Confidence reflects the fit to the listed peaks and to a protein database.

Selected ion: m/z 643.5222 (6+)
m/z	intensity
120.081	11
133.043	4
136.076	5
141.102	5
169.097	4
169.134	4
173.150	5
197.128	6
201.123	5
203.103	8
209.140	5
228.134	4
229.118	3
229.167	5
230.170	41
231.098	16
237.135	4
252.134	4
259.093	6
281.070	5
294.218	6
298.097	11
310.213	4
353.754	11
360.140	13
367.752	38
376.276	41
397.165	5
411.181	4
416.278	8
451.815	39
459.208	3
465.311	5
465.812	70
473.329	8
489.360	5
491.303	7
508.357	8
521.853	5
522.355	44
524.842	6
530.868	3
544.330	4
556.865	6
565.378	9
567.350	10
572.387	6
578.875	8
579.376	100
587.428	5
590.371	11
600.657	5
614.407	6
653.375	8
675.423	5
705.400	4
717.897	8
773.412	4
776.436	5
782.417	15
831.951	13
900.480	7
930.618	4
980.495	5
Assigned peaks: b6²⁺ 579.376 | b4²⁺ 465.812 | b5²⁺ 522.355 | y1 376.276 | whole tag 230.170 | b2²⁺ 367.752 | TE internal 231.098 | y10²⁺ 782.417 | TEE internal 360.140 | y11²⁺ 831.951 | immonium F 120.081 | C[+57.0215]H internal 298.097 | y3 590.371 | y6²⁺ 567.350 | b3²⁺ 416.278 | TE-CO internal 203.103 | y9²⁺ 717.897 | y8²⁺ 653.375 | y2 491.303 | y12²⁺ 900.480 | b1²⁺ 294.218 | EE internal 259.093 | PV internal 197.128 | y13²⁺ 980.495 | y12³⁺ 600.657 | PA-CO internal 141.102 | y5 776.436 | HV-CO internal 209.140 | b1 587.428 | C[+57.0215]HV internal 397.165 | EV-CO internal 201.123 | y10-H2O²⁺ 773.412 | PVL internal 310.213 | IC[+57.0215]H internal 411.181 | y4 705.400 | immonium C(cam) 133.043 | HV internal 237.135 | b4 930.618 | PA internal 169.097 | PV-CO internal 169.134 | DK[+229.1629]A internal 544.330 | LN internal 228.134 | EV internal 229.118 | TEEV internal 459.208
First choice: [+229.1629]-K[+229.1629]FPVLNPATEEVIC[+57.0215]HVEEGDK[+229.1629]ADVDK[+229.1629] (almost certain)
Mods: a TMT 6/10/11-plex tag on the N-terminus, a TMT 6/10/11-plex tag on K1, carbamidomethylation on C14, a TMT 6/10/11-plex tag on K21 and a TMT 6/10/11-plex tag on K26
Mass error: -0.1 ppm
Intensity explained: 79%
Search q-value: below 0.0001
Order taken from the database: P7-I13, G19-D20

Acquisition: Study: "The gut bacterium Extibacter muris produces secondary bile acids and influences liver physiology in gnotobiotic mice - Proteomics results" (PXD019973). The sample was taken from Mus musculus. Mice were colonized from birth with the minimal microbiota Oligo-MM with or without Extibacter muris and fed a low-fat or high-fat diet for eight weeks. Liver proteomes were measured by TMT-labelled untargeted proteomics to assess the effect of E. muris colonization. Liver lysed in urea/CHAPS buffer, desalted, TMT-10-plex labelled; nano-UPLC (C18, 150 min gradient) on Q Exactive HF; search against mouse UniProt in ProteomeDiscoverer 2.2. The sample: material: liver. Proteolysis: trypsin. Spectra were acquired on Q Exactive HF.